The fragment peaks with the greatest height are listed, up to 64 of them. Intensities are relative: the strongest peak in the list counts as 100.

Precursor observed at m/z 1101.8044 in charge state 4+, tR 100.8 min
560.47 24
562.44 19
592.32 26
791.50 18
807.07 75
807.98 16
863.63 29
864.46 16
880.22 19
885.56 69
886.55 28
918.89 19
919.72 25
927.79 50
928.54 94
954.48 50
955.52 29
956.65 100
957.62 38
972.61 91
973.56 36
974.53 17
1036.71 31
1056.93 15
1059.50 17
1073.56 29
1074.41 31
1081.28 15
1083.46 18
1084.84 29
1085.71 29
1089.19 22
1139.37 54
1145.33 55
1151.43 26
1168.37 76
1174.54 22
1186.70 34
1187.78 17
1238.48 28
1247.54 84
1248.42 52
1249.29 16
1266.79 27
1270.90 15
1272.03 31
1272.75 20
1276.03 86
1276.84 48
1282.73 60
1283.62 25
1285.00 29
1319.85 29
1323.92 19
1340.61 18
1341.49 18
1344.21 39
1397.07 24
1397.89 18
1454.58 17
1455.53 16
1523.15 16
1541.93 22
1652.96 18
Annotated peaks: y3 560.47; y6 885.56; y7 972.61; y9 1186.70; y10 1323.92; y21 2+ 1247.54; y22 2+ 1276.03; y23 2+ 1340.61; y24 2+ 1397.07; y25 2+ 1454.58; y26 2+ 1523.15; y34 3+ 1272.03; b3 592.32; b6 791.50; b7 954.48; b13 2+ 807.07; b14 2+ 863.63; b15 2+ 927.79; b16 2+ 956.65; b22 2+ 1285.00; b34 3+ 1282.73; y22-H2O 2+ 1266.79; y6 M+1 886.55; b7 M+1 955.52; y7 M+1 973.56; y9 M+1 1187.78
Call: [TMT6plex]-C[Carbamidomethyl]SDAAGYPHATHDLEGPPLDAYSIQGQHTISPLDLAK[TMT6plex] (confidence 90%)
Mods: a TMT 6/10/11-plex tag on the N-terminus, carbamidomethylation on C1 and a TMT 6/10/11-plex tag on K37 | Formula: C188[13C]8H301N49[15N]2O62S | Bonds covered: 15 of 36 | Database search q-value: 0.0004 | From protein: Poly(rC)-binding protein 1 (PCBP1, Q15365) | Position in protein: 201-237 | Neutral mass: 4403.188 Da | Stretches of unproven order: C1-D3, A4-G6, P8-T11, P17-Y22, S23-Q27, T29-I30, P32-D34, L35-K37

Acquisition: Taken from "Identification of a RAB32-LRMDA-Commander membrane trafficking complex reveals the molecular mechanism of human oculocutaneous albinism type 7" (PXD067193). This sample is of Homo sapiens origin. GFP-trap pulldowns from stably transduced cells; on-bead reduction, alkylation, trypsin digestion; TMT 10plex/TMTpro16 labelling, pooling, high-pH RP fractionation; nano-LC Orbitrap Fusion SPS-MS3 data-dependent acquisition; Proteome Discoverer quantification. Conditions of this sample: material: GFP-trap pulldown from cultured cells; treatment: GFP-trap pull-down; method: TMT 10plex, high-pH fractionated, SPS-MS3, Proteome Discoverer result file. Protease: trypsin. Spectra were acquired by CID fragmentation. Low-resolution MS/MS; allow 0.5 m/z on fragment masses.